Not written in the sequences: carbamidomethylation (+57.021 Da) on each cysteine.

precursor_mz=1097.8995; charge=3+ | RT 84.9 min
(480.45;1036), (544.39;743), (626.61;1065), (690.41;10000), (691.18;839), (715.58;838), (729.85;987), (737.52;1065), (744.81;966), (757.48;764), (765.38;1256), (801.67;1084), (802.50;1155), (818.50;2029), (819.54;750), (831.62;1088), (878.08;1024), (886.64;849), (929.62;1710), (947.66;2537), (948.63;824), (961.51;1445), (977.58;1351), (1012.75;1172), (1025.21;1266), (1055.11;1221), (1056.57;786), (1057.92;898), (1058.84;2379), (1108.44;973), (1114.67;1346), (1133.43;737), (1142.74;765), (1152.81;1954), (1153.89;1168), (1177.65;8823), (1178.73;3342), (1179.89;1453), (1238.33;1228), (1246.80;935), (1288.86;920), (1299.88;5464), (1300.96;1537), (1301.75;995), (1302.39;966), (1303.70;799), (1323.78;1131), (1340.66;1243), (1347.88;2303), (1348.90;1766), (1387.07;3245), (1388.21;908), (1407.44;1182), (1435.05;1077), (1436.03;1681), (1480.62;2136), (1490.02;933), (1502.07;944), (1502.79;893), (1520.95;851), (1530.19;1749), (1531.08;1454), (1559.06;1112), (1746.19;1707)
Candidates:
  TVLGELGINRVFSN(+0.98)GADLSGITEEQPLM(+15.99)VSK: likely, 75%
  TVLGELGIN(+0.98)RVFSNGADLSGITEEQPLM(+15.99)VSK: unlikely, 10%
  anything else: unlikely, 15%
These differ only in where the modification sits.
Neutral mass: 3290.677 Da
Fragment assignments for the first candidate:
(480.45;1036) y4, (544.39;743) n/a, (626.61;1065) n/a, (690.41;10000) y6, (691.18;839) n/a, (715.58;838) n/a, (729.85;987) n/a, (737.52;1065) n/a, (744.81;966) n/a, (757.48;764) n/a, (765.38;1256) n/a, (801.67;1084) n/a, (802.50;1155) n/a, (818.50;2029) y7, (819.54;750) y7 isotope, (831.62;1088) n/a, (878.08;1024) n/a, (886.64;849) n/a, (929.62;1710) b18++ or y8-H2O, (947.66;2537) y8, (948.63;824) y8 isotope, (961.51;1445) n/a, (977.58;1351) n/a, (1012.75;1172) n/a, (1025.21;1266) n/a, (1055.11;1221) n/a, (1056.57;786) n/a, (1057.92;898) n/a, (1058.84;2379) n/a, (1108.44;973) n/a, (1114.67;1346) n/a, (1133.43;737) n/a, (1142.74;765) n/a, (1152.81;1954) b11, (1153.89;1168) b11 isotope, (1177.65;8823) y10, (1178.73;3342) y10 isotope, (1179.89;1453) n/a, (1238.33;1228) n/a, (1246.80;935) n/a, (1288.86;920) n/a, (1299.88;5464) b12, (1300.96;1537) b12 isotope, (1301.75;995) n/a, (1302.39;966) n/a, (1303.70;799) n/a, (1323.78;1131) n/a, (1340.66;1243) y25++, (1347.88;2303) y12, (1348.90;1766) y12 isotope, (1387.07;3245) b13, (1388.21;908) b13 isotope, (1407.44;1182) n/a, (1435.05;1077) y13, (1436.03;1681) n/a, (1480.62;2136) b28++, (1490.02;933) y28++, (1502.07;944) b14, (1502.79;893) n/a, (1520.95;851) b29-H2O++, (1530.19;1749) b29++, (1531.08;1454) n/a, (1559.06;1112) b15, (1746.19;1707) n/a

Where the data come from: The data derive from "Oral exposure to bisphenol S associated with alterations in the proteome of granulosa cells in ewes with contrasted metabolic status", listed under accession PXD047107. Species of origin: Ovis aries. Conditions of this sample: strain: Ile-de-France; material: granulosa cells from preovulatory follicles; fraction: gel band 2. Digestion protease: trypsin. Analysis was carried out on LTQ Orbitrap Velos. Fragment masses are of low resolution, good to about 0.5 m/z.